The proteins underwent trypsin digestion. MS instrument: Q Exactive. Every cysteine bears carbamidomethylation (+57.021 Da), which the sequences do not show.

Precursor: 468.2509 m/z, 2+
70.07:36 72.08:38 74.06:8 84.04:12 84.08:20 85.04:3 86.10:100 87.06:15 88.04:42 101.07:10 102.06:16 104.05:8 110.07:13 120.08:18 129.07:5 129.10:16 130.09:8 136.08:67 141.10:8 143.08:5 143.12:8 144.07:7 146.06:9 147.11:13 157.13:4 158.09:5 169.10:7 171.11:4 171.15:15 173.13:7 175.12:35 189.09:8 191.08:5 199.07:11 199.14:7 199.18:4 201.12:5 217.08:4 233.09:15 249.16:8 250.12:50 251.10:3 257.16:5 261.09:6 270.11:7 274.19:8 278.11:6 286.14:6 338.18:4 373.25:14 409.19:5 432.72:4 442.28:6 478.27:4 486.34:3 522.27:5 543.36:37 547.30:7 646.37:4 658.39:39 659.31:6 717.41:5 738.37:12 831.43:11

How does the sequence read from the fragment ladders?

From precursor m/z 468.2509 and charge 2+, the neutral mass comes to 934.487 Da.

y series, reading in from the C-terminus, initial value water plus a proton (19.018):
y1 175.12: +156.10 = R
y2 274.19: +99.07 = V
y3 373.25: +99.06 = V
y4 486.34: +113.09 = L/I
y5 543.36: +57.02 = G
y6 658.39: +115.03 = D
Delta mass, final y ion to intact peptide (MH+): 277.10 = possibly N + Y (order not shown)

So far the sequence reads <277.10>DGLVVR, with masses in place of the unread parts. Any L could be I.

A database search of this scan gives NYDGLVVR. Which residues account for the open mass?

Gap 277.10 -> NY (277.106)
Calculated mass 934.487 Da; observed 934.487 Da.

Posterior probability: 0.99
Marked peaks: imm. V = 72.08, imm. L/I = 86.10, a1+ = 87.06, imm. D = 88.04, imm. Y = 136.08, internal GL-CO = 143.12, y1-NH3+ = 158.09, internal GL = 171.11, internal VV-CO = 171.15, y1+ = 175.12, internal VV = 199.14, a2+ = 250.12, y2-NH3+ = 257.16, b2-NH3+ = 261.09, y2+ = 274.19, b2+ = 278.11, internal DGL = 286.14, y3+ = 373.25, y4+ = 486.34, y5+ = 543.36, y6+ = 658.39